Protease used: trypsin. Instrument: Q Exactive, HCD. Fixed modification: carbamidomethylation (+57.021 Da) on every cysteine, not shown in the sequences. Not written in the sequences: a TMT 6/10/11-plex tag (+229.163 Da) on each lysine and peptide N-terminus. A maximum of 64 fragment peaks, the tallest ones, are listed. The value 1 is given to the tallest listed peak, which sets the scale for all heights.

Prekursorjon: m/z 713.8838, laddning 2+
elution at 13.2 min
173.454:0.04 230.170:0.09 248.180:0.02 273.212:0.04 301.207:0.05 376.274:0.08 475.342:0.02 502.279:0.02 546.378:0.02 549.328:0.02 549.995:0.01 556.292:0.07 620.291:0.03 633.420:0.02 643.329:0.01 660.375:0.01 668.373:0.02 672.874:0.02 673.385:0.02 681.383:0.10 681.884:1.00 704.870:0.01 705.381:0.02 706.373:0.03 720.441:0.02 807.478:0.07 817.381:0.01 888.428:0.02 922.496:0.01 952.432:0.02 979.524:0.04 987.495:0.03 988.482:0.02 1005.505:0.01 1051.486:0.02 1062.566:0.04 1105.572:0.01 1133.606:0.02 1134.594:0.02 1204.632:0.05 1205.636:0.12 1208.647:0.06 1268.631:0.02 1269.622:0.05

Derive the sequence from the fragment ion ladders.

Charge 2+ and m/z 713.8838 put the neutral mass of the precursor at 1425.753 Da.

Reading the y ions from the C-terminus, with water plus a proton (19.018) as the start:
y1 376.274: +357.256 = K(+229.16)
y2 475.342: +99.068 = V
y3 546.378: +71.036 = A
y4 633.420: +87.042 = S
y5 720.441: +87.021 = S
y6 807.478: +87.037 = S
y7 922.496: +115.018 = D
y8 979.524: +57.028 = G
MH+ minus the last y ion: 447.24 = tentatively A + M(+15.99), or M + S, after taking off the terminal +229.16, order unknown

From the N-terminus, the b series, with one proton (1.007) as its origin:
b1 301.207: +300.200 = A with the terminal +229.16
b? 620.291: +319.084 = a gap of unknown composition
b? 952.432: +332.141 = a gap of unknown composition
b? 1051.486: +99.054 = V
From the last b ion up to MH+ less water: 357.26 = K(+229.16)

From b 301.207, y 979.524 and the neutral mass: 147.04 = M(+15.99)

The matched peptide reads AM[+15.9949]GDSSSAVK and has a calculated mass of 1425.754 Da.

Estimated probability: 99%
Peak identities:
  230.170 cleaved tag
  273.212 a1+
  301.207 b1+
  376.274 y1+
  475.342 y2+
  546.378 y3+
  556.292 b4-CH4SO+
  620.291 b4+
  633.420 y4+
  681.884 precursor-CH4SO++
  704.870 precursor-H2O++
  705.381 precursor-NH3++
  720.441 y5+
  807.478 y6+
  817.381 b7-CH4SO+
  888.428 b8-CH4SO+
  922.496 y7+
  952.432 b8+
  979.524 y8+
  987.495 b9-CH4SO+
  1051.486 b9+
  1062.566 y9-CH4SO+